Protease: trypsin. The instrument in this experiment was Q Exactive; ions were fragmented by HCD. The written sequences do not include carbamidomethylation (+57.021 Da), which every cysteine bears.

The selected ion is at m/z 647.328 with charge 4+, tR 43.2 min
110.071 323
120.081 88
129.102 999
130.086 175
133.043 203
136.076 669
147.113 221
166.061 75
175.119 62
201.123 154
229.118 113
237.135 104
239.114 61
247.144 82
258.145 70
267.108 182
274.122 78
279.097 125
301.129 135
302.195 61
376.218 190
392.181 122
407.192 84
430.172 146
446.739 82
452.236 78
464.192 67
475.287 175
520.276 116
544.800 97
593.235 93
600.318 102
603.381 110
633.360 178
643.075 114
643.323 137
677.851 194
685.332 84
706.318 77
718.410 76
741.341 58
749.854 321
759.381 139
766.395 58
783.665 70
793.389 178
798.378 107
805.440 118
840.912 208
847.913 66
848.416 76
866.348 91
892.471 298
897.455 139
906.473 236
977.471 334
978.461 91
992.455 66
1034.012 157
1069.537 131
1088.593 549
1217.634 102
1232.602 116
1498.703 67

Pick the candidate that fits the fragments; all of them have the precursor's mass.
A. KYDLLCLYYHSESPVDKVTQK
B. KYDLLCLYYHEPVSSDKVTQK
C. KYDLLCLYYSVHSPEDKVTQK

Best fit: B
Matching b and y ions: 23 for A, 32 for B and 21 for C.

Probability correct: 0.99
Labelled peaks: {"129.10": "y1-H2O", "136.08": "imm(Y)", "1088.59": "y10", "977.47": "y16++", "110.07": "imm(H)", "749.85": "b11++", "892.47": "y8", "906.47": "b7", "147.11": "y1", "840.91": "y14++", "133.04": "imm(C(cam))", "677.85": "y12++", "376.22": "y3", "267.11": "HE internal", "633.36": "b5", "793.39": "b6", "475.29": "y4", "130.09": "y1-NH3", "1034.01": "y17++", "201.12": "VT internal", "430.17": "YHE internal", "759.38": "y13++", "897.46": "y15++", "643.32": "prec-NH3++++ isotope", "301.13": "YH internal", "1069.54": "b8", "279.10": "YD internal", "392.18": "YDL internal", "805.44": "y7", "520.28": "b4", "1232.60": "b9", "643.08": "prec-NH3++++", "229.12": "DL internal", "603.38": "y5", "798.38": "b12++", "600.32": "y11-H2O++", "1217.63": "y11", "544.80": "y10++", "593.24": "YYHE internal", "685.33": "b10++", "407.19": "b3", "446.74": "y8++", "274.12": "LC internal", "452.24": "y12+++", "848.42": "b13++ isotope", "718.41": "y6", "258.15": "y2-NH3", "464.19": "YYH internal", "1498.70": "b11", "992.46": "b16++", "847.91": "b13++", "239.11": "HE-CO internal", "302.20": "y5++", "741.34": "b11-NH3++"}